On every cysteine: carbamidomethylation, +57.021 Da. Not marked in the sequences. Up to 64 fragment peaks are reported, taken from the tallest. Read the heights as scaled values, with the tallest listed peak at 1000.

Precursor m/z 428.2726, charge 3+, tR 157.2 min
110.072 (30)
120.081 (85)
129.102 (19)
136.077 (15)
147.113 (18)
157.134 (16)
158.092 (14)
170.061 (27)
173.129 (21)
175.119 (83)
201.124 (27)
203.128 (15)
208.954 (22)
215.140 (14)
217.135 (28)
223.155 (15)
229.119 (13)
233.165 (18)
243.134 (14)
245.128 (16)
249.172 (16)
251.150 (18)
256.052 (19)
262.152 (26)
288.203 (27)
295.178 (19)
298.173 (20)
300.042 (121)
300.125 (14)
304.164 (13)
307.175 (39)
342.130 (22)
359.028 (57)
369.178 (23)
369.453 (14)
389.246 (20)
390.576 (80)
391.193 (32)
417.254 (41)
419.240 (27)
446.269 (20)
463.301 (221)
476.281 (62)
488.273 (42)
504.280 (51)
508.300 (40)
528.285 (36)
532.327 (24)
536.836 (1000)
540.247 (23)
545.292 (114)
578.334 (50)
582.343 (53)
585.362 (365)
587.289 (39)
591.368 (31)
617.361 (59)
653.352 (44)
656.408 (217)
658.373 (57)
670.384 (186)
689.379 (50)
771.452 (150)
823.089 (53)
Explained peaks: y9++ 536.836; y10++ 585.362; y8++ 463.301; y6 656.408; imm. F 120.081; y1 175.119; y10+++ 390.576; internal-PF-CO 217.135; y2 288.203; y4 446.269; internal-PF 245.128; y1-NH3 158.092; internal-TL 215.140
Sequences that fit:
1. LPFIRPLGTLR (0.99)
Modified residues: none; Molecular formula: C61H103N17O13; Share of listed intensity explained: 52%; Bond coverage: 7 of 10; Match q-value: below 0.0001; Taxon: Toxoplasma gondii; Measured neutral mass: 1281.796 Da; Residues the ladder does not order: I4-R5, P6-L7, G8-T9

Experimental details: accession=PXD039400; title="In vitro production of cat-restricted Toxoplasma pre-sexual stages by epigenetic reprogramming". The study's record names Homo sapiens and Toxoplasma gondii RH. Experimental condition: strain: RH AP2XII-1 mAID / AP2XI-2 mAID; material: infected human foreskin fibroblast cells; genotype: AP2XII-1 and AP2XI-2 conditional double knockdown (auxin-inducible degron); treatment: indole-3-acetic acid (AP2 depletion); time: 48 h; medium: DMEM with 10% fetal bovine serum. The protein sample was treated with trypsin for digestion. The instrument in this experiment was Q Exactive HF.